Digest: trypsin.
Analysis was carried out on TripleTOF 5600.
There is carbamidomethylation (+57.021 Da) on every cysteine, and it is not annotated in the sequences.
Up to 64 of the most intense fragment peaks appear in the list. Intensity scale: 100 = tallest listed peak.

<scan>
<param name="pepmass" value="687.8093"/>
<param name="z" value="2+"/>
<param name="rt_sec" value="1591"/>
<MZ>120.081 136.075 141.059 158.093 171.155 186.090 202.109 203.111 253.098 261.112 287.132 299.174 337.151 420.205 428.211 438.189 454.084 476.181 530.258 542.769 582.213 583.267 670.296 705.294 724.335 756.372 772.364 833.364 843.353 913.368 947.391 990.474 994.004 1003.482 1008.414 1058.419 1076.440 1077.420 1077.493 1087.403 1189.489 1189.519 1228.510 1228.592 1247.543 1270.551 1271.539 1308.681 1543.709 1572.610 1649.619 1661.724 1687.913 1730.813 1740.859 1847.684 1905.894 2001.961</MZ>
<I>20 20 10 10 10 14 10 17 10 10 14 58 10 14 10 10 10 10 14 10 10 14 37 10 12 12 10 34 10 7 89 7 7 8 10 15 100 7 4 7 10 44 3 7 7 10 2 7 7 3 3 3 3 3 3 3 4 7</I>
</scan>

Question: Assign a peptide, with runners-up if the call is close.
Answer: NALENYSYNMR (prob. 99%)

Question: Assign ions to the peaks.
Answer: [(1076.440, "y8"), (947.391, "y7"), (299.174, "b3"), (1189.519, "y9"), (670.296, "y5"), (833.364, "y6"), (136.075, "immonium Y"), (1058.419, "y8-H2O"), (186.090, "b2"), (420.205, "y3"), (583.267, "y4"), (158.093, "a2"), (428.211, "b4")]

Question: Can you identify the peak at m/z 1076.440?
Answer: That peak, m/z 1076.440, is y8: the last 8 residues (ENYSYNMR), charge 1+.

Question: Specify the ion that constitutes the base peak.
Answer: It is y8 at m/z 1076.440: the last 8 residues (ENYSYNMR), charge 1+.

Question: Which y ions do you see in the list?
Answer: y3, y4, y5, y6, y7, y8 and y9.

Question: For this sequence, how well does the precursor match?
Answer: The calculated m/z equals 687.8090; accordingly, the error equals +0.5 ppm.